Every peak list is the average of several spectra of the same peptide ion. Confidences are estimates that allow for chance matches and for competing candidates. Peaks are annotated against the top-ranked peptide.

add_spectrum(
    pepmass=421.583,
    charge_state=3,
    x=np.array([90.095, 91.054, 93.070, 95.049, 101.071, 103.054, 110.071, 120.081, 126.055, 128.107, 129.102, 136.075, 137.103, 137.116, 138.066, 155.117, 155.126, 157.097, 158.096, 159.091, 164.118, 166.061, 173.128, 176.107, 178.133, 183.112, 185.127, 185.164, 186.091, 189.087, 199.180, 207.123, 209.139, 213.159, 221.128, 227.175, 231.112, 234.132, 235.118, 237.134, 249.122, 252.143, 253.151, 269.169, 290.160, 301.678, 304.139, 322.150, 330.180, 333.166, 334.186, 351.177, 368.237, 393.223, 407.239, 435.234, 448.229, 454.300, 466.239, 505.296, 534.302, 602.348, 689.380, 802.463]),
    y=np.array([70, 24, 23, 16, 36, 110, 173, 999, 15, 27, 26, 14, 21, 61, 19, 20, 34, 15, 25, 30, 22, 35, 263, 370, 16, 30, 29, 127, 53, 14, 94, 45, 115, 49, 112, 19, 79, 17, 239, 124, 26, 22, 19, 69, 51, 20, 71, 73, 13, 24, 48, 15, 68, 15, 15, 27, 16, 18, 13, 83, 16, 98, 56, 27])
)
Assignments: y1 +K(+8) at 155.13, y2 +N at 269.17, y3 +V at 368.24, y4 +H at 505.30, y4^2 at 253.15, y5 +P at 602.35, y5^2 at 301.68, y6 +S at 689.38, y7 +I at 802.46, b2 +FT at 249.12, y1-18 at 137.12, y2-17 at 252.14, y3-17^2 at 176.11, y7-17^2 at 393.22, b2-18 at 231.11, b3-18 at 330.18, a2 at 221.13, int(VL-28) at 185.16, int(LI-28) at 199.18, int(PH-28) at 207.12, int(HV-28) at 209.14, int(VL) at 213.16, int(LI) at 227.18, int(PH) at 235.12, int(HV) at 237.13, int(SPH-18) at 304.14, int(SPH) at 322.15, int(PHV) at 334.19, int(HVN) at 351.18, int(ISPH) at 435.23, int(PHVN) at 448.23, imm H at 110.07, imm F at 120.08
ID: FTVLISPHVNK(+8) (99%)
Modified residues: a heavy SILAC label on K11
Molecular formula: C53[13C]6H95N13[15N]2O15
Calculated mass: 1261.7274 Da
Intensity explained: 75%
Bonds covered: 8 of 10

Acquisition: The sample material stems from Escherichia coli. Fragmentation was carried out by HCD.